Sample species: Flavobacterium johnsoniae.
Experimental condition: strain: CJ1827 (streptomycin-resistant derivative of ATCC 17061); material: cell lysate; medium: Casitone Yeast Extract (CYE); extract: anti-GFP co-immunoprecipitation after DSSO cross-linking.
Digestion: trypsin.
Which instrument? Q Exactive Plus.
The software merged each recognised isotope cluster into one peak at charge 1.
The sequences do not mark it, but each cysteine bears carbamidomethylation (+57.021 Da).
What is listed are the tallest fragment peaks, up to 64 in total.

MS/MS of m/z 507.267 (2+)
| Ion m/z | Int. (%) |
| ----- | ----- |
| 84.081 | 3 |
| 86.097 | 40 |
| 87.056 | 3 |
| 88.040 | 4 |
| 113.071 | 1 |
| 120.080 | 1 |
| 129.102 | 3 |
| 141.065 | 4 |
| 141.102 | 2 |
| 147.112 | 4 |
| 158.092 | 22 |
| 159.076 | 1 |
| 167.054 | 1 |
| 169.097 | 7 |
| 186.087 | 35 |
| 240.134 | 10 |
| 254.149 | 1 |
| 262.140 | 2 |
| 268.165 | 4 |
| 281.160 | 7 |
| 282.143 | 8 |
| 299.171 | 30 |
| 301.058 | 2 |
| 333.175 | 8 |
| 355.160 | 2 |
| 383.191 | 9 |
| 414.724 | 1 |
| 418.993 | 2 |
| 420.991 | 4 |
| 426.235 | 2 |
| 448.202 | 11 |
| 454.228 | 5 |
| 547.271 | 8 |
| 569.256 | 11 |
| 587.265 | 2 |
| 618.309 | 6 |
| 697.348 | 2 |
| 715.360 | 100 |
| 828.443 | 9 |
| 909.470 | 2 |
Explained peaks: y1 = 147.112, y2 = 262.140, y3 = 333.175, y4 = 448.202, y5 = 547.271, y6 = 618.309, y7 = 715.360, y8 = 828.443, y8^2+ = 414.724, b2 = 186.087, b3 = 299.171, y1-18 = 129.102, y7-18 = 697.348, b3-18 = 281.160, b3-17 = 282.143, a1 = 87.056, a2 = 158.092, int. PA-28 = 141.102, int. PA = 169.097, int. PAV = 268.165, int. PAVD = 383.191, int. PAVDA = 454.228, int. PAVDAD = 569.256, K-17 immonium = 84.081, L/I immonium = 86.097, D immonium = 88.040
Ranked matches:
1) NALPAVDADK (prob. 0.99)
Modified residues: none | Calculated mass: 1012.5189 Da | Matched intensity: 91% | Cleavages seen: 8 of 9 | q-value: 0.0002 | From protein: Periplasmic chaperone PpiD (SAMN05444388_101527, A0A1M6QR55) | Location: 302-311 | Precursor neutral mass: 1012.519 Da | Residues whose order the peaks leave open: N1-A2